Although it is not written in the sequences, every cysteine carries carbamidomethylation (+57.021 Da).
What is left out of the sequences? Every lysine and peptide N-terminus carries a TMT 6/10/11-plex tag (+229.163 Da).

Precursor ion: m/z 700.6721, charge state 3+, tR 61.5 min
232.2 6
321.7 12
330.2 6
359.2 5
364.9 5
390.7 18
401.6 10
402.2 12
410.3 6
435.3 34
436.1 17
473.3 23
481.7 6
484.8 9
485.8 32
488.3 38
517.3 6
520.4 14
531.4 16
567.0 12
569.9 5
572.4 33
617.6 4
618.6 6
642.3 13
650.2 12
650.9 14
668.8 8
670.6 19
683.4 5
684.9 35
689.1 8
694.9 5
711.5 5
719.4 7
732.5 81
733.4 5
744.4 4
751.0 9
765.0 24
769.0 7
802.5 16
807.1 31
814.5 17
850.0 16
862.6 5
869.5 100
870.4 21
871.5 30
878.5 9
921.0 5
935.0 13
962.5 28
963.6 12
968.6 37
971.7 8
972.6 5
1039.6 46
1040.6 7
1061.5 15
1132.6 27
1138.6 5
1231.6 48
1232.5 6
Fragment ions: 869.5 is y8, 732.5 is y7, 1231.6 is b9, 1039.6 is y10, 488.3 is b2, 968.6 is y9, 684.9 is b10²⁺, 435.3 is y8²⁺, 572.4 is y6, 807.1 is y15²⁺, 871.5 is y16²⁺, 962.5 is b6, 1132.6 is b8, 765.0 is b11²⁺, 473.3 is y5, 870.4 is y8 isotope, 814.5 is b12²⁺, 850.0 is b13²⁺, 531.4 is b7²⁺, 802.5 is b5, 1061.5 is b7, 520.4 is y10²⁺, 935.0 is b15²⁺, 642.3 is b4, 321.7 is b4²⁺, 402.2 is y4, 650.2 is y12²⁺, 567.0 is b8²⁺, 878.5 is b14²⁺, 484.8 is y9²⁺, 1040.6 is y10 isotope, 232.2 is y2, 1232.5 is b9 isotope, 733.4 is y7 isotope, 862.6 is y16-H2O²⁺, 1138.6 is y11, 569.9 is y11²⁺, 359.2 is b1, 694.9 is p-H2O³⁺
Candidates: {"EEPGCCVAVHCVAGLGR": 0.99}
Modifications: only the fixed ones
Calculated mass: 2098.9913 Da
Precursor error: +1.5 ppm
Matched intensity: 79%
Taxon: Homo sapiens
Precursor neutral mass: 2098.994 Da

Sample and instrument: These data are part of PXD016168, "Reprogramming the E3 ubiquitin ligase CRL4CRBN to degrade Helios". The material is from Homo sapiens. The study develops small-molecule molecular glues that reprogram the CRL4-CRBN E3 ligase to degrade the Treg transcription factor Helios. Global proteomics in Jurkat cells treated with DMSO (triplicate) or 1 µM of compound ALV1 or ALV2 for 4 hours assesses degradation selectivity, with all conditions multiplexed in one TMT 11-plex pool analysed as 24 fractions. Conditions of this sample: run type: fraction series; strain: Jurkat; material: cells; health: T-cell acute lymphoblastic leukemia cell line; time: 4 hours; tmt channels: vehicle (DMSO) x3, ALV1 1 µM, ALV2 1 µM; fraction: 19. Enzyme used for proteolysis: trypsin. Acquisition details: instrument Orbitrap Fusion Lumos, fragmentation CID. Fragment tolerance: 0.5 m/z.